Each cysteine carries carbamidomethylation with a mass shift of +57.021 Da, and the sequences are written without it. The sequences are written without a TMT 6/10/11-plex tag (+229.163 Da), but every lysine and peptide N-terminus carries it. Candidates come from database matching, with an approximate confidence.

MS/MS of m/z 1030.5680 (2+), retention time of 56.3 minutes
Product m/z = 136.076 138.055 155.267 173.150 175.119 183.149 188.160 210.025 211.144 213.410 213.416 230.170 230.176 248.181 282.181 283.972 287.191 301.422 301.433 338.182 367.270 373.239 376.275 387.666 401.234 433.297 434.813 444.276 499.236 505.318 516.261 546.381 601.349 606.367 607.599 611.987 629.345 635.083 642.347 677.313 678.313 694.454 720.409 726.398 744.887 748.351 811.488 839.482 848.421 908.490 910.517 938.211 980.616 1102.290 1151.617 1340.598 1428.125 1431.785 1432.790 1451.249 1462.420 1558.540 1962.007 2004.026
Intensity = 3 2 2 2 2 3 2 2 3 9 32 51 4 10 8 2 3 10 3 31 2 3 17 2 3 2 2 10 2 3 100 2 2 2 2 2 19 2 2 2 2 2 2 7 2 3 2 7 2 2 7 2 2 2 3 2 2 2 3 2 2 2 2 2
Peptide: GNDIPLALESTNTEK (99%)
Modified residues: only the fixed ones
Chemical formula: C83[13C]8H152N20[15N]2O31
Mass error: +0.6 ppm
Cleavages seen: 12 of 14
From protein: E3 ubiquitin-protein ligase HUWE1 (Huwe1, Q7TMY8)
Protein's organism: Mus musculus
Order not fixed by the main ion series: L8-E9, S10-T11
Explained peaks:
internal IP-CO	183.149
internal IP	211.144
intact tag	230.170
internal PLA	282.181
b1+	287.191
a2+	373.239
y1+	376.275
b2+	401.234
b3-NH3+	499.236
y2+	505.318
b3+	516.261
a4+	601.349
y3+	606.367
b4+	629.345
y4+	720.409
b5+	726.398
a6+	811.488
b6+	839.482
y6+	908.490
b7+	910.517
y11+	1431.785
y11+ isotope	1432.790

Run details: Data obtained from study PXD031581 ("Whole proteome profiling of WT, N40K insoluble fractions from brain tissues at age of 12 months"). The material is from Mus musculus. Sample details: run type: fraction series; material: hippocampus; time: 12 months of age; extract: RIPA-insoluble fraction (8 M urea, 2% SDS); tmt mix: wild type and N40K transgenic; fraction: 36. Proteolysis: trypsin. Instrument: Q Exactive HF (fragmentation by HCD).